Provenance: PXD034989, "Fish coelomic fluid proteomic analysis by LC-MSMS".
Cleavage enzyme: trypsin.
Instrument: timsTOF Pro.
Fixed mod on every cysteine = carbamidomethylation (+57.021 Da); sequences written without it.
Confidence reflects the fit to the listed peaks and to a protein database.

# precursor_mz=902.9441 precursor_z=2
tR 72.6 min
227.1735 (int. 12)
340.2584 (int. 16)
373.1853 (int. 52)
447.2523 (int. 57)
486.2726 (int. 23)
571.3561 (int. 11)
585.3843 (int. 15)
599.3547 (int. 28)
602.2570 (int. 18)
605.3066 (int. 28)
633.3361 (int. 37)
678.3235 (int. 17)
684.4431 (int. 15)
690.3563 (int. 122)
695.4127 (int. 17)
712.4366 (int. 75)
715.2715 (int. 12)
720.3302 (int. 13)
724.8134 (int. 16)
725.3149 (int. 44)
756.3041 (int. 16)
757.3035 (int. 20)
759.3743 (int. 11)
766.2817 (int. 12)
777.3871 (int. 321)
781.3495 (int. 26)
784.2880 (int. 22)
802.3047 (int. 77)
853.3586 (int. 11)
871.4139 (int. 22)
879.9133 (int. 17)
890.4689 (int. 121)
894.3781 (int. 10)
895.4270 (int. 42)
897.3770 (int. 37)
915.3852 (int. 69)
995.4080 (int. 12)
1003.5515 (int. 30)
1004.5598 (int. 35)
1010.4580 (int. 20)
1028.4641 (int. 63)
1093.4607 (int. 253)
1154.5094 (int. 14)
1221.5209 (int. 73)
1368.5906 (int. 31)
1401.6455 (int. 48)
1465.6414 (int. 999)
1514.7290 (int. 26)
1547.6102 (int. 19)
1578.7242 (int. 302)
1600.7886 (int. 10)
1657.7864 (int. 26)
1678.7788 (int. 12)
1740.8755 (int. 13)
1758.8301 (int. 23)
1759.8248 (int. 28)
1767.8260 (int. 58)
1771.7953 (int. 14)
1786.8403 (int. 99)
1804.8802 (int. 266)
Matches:
1) LLLPFQPEM(+15.99)DGCIQK, probability 90%
PTMs: oxidation on M9 | Chemical formula: C80H129N19O24S2 | Protein match: Sex hormone-binding globulin (shbg, A0A674EE94) | Precursor neutral mass: 1803.874 Da | Order taken from the database: P7-M9, G11-K15
Identified fragments: 1465.6414 y_12 | 1578.7242 y_13 | 1804.8802 parent | 1093.4607 y_9 | 712.4366 b_6 | 1221.5209 y_10 | 373.1853 PFQ internal | 1401.6455 y_12-CH4SO | 1368.5906 y_11 | 605.3066 y_5 | 1514.7290 y_13-CH4SO | 781.3495 y_13-NH3++ | 486.2726 LPFQ internal | 602.2570 y_10-H2O++ | 695.4127 b_6-NH3 | 724.8134 y_12-NH3++ | 340.2584 b_3 | 684.4431 a_6 | 720.3302 y_6 | 227.1735 b_2